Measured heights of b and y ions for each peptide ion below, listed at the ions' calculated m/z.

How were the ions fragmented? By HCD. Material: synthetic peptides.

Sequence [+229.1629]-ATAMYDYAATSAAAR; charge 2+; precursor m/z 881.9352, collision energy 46
175.119;0.720 [y1]
246.156;0.100 [y2]
301.207;0.700 [b1]
317.193;0.100 [y3]
388.230;0.100 [y4]
402.255;0.600 [b2]
473.292;0.640 [b3]
475.262;0.110 [y5]
604.333;0.570 [b4]
647.347;0.040 [y7]
718.384;0.070 [y8]
767.396;0.100 [b5]
881.448;0.410 [y9]
882.423;1.000 [b6]
996.474;0.030 [y10]
1045.486;0.100 [b7]
1116.523;0.060 [b8]
1159.538;0.030 [y11]
1187.560;0.020 [b9]

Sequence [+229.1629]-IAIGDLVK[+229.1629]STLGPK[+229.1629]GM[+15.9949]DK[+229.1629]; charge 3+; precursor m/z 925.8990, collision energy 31
343.254;0.400 [b1]
376.276;1.000 [y1]
414.291;0.380 [b2]
491.303;0.090 [y2]
527.375;0.250 [b3]
575.339;0.130 [y6^2+]
584.397;0.060 [b4]
603.849;0.190 [y7^2+]
634.921;0.190 [b8^2+]
678.437;0.060 [b9^2+]
699.424;0.390 [b5]
728.961;0.200 [b10^2+]
785.503;0.420 [b11^2+]
812.508;0.100 [b6]
814.013;0.210 [b12^2+]
933.060;0.070 [y11^2+]
982.594;0.040 [y12^2+]
1039.137;0.200 [y13^2+]
1041.169;0.110 [b14^2+]
1125.161;0.090 [y15^2+]
1149.670;0.070 [y6]
1181.703;0.100 [y16^2+]
1200.711;0.240 [b17^2+]
1206.692;0.110 [y7]
1217.221;0.190 [y17^2+]
1268.834;0.050 [b8]

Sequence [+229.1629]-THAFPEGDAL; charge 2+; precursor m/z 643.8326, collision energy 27
132.102;0.020 [y1]
203.139;0.060 [y2]
331.218;0.020 [b1]
375.187;0.010 [y4]
392.221;0.030 [b5^2+]
456.742;0.160 [b6^2+]
468.277;0.070 [b2]
485.253;0.060 [b7^2+]
539.314;0.210 [b3]
542.767;1.000 [b8^2+]
578.285;0.730 [b9^2+]
601.283;0.520 [y6]
686.382;0.860 [b4]
748.351;0.050 [y7]
912.478;0.040 [b6]
969.499;0.020 [b7]
1084.526;0.030 [b8]
1155.563;0.010 [b9]

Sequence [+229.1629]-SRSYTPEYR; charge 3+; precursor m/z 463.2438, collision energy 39
175.119;0.400 [y1]
237.155;0.220 [b2^2+]
280.671;0.070 [b3^2+]
282.642;0.200 [y4^2+]
317.202;0.040 [b1]
338.182;1.000 [y2]
362.203;0.060 [b4^2+]
412.727;0.300 [b5^2+]
461.253;0.050 [b6^2+]
467.225;0.130 [y3]
473.303;0.010 [b2]
525.775;0.780 [b7^2+]
536.265;0.010 [y8^2+]
560.335;0.010 [b3]
564.278;0.650 [y4]
607.306;0.120 [b8^2+]
665.325;0.100 [y5]
824.446;0.030 [b5]
828.389;0.040 [y6]
915.421;0.050 [y7]
1050.542;0.020 [b7]